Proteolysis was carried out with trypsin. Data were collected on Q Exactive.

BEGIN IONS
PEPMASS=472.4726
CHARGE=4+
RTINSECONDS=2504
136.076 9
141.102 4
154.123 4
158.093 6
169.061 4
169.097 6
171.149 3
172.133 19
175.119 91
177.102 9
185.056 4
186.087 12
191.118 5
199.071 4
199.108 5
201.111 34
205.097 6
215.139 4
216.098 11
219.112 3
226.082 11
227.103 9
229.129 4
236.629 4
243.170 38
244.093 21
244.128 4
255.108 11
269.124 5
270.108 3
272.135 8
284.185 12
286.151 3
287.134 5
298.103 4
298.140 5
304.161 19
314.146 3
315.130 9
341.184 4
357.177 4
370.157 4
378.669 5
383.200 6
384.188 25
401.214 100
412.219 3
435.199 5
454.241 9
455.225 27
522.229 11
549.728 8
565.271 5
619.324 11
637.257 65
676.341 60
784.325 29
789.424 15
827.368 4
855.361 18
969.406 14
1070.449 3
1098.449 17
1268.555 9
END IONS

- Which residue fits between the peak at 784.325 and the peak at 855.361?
  Gap: 71.036 | Match: alanine (A) | Residue mass: 71.037

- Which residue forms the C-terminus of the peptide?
  R, arginine.

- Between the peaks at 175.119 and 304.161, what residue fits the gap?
  They sit 129.042 apart, and that matches glutamate (E) (residue mass 129.043).

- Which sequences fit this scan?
  DRYSDFANEIGFAPER (secure)

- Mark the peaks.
  Imm-Y at 136.076; internal AP-CO at 141.102; y1-NH3 at 158.093; internal AP at 169.097; y1 at 175.119; internal GF-CO at 177.102; internal AN at 186.087; internal FA-CO at 191.118; internal PE-CO at 199.108; y3^2 at 201.111; internal GF at 205.097; internal NE-CO at 216.098; internal FA at 219.112; internal NE-H2O at 226.082; internal PE at 227.103; y4^2 at 236.629; internal NE at 244.093; b2-NH3 at 255.108; b2 at 272.135; y2-H2O at 286.151; y2-NH3 at 287.134; internal APE at 298.140; y2 at 304.161; internal ANE at 315.130; internal NEI at 357.177; y3-H2O at 383.200; y3-NH3 at 384.188; y3 at 401.214; b3 at 435.199; y4-H2O at 454.241; y4-NH3 at 455.225; b4 at 522.229; b9^2 at 549.728; y5 at 619.324; b5 at 637.257; y6 at 676.341; b6 at 784.325; y7 at 789.424; a7 at 827.368; b7 at 855.361; b8 at 969.406; a9 at 1070.449; b9 at 1098.449; b11 at 1268.555

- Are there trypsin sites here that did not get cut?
  Uncut after R2; total 1.

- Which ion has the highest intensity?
  m/z 401.214 is identified as y3, representing the last 3 residues (PER), charge 1+.